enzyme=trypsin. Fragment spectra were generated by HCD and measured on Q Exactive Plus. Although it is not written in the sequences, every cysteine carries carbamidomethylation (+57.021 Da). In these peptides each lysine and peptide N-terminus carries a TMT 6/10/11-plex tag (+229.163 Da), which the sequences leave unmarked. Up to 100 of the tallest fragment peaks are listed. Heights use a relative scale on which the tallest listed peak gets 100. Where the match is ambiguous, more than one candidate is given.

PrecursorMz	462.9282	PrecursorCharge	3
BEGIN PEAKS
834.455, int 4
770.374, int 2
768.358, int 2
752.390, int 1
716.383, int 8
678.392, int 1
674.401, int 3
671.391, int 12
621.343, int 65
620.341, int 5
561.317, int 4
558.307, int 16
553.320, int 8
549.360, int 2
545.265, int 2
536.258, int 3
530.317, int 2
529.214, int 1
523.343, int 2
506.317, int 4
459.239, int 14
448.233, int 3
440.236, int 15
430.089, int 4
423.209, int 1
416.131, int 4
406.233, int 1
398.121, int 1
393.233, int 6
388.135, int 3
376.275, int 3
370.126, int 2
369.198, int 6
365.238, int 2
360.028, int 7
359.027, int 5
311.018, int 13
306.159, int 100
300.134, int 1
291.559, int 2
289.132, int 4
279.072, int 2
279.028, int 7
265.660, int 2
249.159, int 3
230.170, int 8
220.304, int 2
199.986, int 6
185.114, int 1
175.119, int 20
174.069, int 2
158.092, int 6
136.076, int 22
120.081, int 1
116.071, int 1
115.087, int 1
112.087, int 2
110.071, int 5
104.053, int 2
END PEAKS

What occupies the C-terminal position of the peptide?
Arginine, i.e. R.

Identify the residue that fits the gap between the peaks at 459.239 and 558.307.
A difference of 99.068 is observed; it matches valine (V), residue mass 99.068.

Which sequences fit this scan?
NDVIYIAGHR, 0.99

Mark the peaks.
imm(H) 110.07
imm(R-NH3) 112.09
imm(Y) 136.08
y_1-NH3 158.09
y_1 175.12
cleaved tag 230.17
y_3 369.20
y_4-NH3 423.21
y_4 440.24
b_2 459.24
a_3 530.32
y_5 553.32
b_3 558.31
b_4 671.39
y_6 716.38
b_5 834.46

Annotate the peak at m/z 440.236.
Assignment for m/z 440.236: y_4, i.e. the last 4 residues (AGHR), charge 1+.

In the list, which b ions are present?
b2, b3, b4 and b5.

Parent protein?
GDP-L-fucose synthase (fcl, A0A6P1ZLX3), residues 4 to 13.